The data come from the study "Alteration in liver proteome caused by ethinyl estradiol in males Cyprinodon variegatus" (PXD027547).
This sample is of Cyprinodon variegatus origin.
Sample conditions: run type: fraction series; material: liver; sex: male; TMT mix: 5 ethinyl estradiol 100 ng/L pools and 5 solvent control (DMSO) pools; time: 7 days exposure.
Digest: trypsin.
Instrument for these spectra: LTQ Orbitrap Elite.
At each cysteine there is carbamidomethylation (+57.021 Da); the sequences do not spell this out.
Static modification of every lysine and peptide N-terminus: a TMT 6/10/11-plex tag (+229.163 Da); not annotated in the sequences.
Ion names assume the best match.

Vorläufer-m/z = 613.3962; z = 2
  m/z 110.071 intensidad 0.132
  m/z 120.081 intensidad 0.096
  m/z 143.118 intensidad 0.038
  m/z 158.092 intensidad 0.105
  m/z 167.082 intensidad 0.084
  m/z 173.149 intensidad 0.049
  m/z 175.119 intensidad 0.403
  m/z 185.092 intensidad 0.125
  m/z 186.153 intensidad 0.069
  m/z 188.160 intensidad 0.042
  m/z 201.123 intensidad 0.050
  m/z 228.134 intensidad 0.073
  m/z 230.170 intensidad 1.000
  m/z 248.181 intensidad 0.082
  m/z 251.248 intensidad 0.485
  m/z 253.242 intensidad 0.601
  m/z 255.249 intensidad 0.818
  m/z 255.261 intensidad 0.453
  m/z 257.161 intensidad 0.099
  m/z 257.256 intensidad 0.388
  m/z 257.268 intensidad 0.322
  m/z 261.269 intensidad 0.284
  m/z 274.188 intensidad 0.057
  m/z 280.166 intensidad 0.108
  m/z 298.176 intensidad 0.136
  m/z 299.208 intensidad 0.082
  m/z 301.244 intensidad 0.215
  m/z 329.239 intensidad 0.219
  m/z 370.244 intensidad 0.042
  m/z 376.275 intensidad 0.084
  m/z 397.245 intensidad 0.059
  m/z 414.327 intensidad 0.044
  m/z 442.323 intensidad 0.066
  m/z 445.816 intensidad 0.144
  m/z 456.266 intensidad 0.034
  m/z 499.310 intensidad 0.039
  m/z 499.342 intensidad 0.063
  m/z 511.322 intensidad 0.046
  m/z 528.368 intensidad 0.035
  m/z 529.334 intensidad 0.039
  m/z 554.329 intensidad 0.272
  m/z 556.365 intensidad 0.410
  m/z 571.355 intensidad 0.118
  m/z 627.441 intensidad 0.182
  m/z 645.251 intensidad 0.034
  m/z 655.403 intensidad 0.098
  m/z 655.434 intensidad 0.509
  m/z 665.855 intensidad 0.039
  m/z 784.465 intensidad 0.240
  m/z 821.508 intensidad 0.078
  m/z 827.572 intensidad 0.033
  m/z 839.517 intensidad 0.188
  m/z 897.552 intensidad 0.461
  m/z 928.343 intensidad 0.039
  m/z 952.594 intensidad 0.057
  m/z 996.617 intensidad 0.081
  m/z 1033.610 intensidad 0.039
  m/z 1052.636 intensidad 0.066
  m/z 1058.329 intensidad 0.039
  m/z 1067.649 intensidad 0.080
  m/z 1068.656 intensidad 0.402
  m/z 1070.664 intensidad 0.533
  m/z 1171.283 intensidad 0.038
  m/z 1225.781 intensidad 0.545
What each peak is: y1 +R 175.119; y2 +V 274.188; y5 +PSL 571.355; y8 +GGV 784.465; y9 +L 897.552; b1 +V 329.239; b2 +L 442.323; b3 +G 499.342; b4 +G 556.365; b5 +V 655.434; b7 +PS 839.517; b8 +L 952.594; y1-NH3 158.092; y2-NH3 257.161; y3-NH3 370.244; y5-NH3 554.329; b7-H2O 821.508; a1 301.244; a2 414.327; a4 528.368; a5 627.441; precursor 1225.781; int. LGG 228.134; int. PSL-H2O 280.166; int. PSL 298.176; int. VPSL 397.245; intact tag 230.170
Proposed peptide: VLGGVPSLVR - 99%
Mods: only the fixed ones; Mass error: +1.8 ppm; Share of listed intensity explained: 49%; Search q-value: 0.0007; Residues whose order the peaks leave open: P6-S7